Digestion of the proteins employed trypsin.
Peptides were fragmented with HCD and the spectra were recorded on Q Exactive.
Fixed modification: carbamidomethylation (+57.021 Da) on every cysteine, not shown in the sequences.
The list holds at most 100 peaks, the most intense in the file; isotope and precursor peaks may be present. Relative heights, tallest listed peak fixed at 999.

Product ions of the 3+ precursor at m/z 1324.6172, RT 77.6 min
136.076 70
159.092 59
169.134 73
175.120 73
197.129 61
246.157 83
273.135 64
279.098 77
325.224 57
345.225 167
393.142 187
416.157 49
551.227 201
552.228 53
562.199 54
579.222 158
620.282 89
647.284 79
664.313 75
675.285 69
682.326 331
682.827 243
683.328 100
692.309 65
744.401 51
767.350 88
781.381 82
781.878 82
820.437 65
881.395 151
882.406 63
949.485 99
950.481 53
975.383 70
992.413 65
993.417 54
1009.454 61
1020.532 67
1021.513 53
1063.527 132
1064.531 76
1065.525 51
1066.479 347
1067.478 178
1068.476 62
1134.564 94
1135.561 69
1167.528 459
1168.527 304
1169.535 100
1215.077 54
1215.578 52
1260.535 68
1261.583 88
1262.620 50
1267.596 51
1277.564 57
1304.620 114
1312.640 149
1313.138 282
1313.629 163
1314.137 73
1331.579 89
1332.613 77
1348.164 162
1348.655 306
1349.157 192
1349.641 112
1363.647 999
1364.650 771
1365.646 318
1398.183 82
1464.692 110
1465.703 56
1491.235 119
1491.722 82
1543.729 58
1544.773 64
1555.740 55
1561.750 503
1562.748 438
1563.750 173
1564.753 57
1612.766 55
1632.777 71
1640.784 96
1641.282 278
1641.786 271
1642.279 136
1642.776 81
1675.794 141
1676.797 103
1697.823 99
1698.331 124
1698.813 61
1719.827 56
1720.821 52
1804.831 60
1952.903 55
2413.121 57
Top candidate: YDNWIGNEWVAPVKGQYFENPTPVTGQNFCDVAR
Est. probability: 0.99
Other contenders: none close
Modified residues: only the fixed ones | Monoisotopic mass: 3970.8373 Da | Mass error: -1.9 ppm | Share of listed intensity explained: 80% | Cleavages seen: 21 of 33 | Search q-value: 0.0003 | Order taken from the database: Y1-D2, G6-E8, W9-V10, P12-F18, P23-V24, C30-D31
Peak annotations:
136.076	immonium Y
159.092	immonium W
169.134	int. PV-CO
175.120	y1
197.129	int. PV
246.157	y2
279.098	b2
325.224	int. PVK
345.225	y3
393.142	b3
416.157	int. DNW
551.227	a4
552.228	a4 isotope
562.199	b4-NH3
579.222	b4
620.282	y5
664.313	a5
675.285	b5-NH3
682.326	y12^2+
682.827	y12^2+ isotope
683.328	y12^2+ 2nd isotope
692.309	b5
767.350	y6
781.381	y14^2+
781.878	y14^2+ isotope
881.395	y7
882.406	y7 isotope
975.383	b8-NH3
992.413	b8
993.417	b8 isotope
1009.454	y8
1066.479	y9
1067.478	y9 isotope
1068.476	y9 2nd isotope
1167.528	y10
1168.527	y10 isotope
1169.535	y10 2nd isotope
1260.535	b10-NH3
1277.564	b10
1312.640	y23^2+
1313.138	y23^2+ isotope
1313.629	y23^2+ 2nd isotope
1314.137	y23^2+ 3rd isotope
1331.579	b11-NH3
1348.164	y24^2+
1348.655	y24^2+ isotope
1349.157	y24^2+ 2nd isotope
1363.647	y12
1364.650	y12 isotope
1365.646	y12 2nd isotope
1464.692	y13
1465.703	y13 isotope
1543.729	y14-H2O
1561.750	y14
1562.748	y14 isotope
1563.750	y14 2nd isotope
1564.753	y14 3rd isotope
1640.784	y29^2+
1641.282	y29^2+ isotope
1641.786	y29^2+ 2nd isotope
1642.279	y29^2+ 3rd isotope
1675.794	y15
1676.797	y15 isotope
1804.831	y16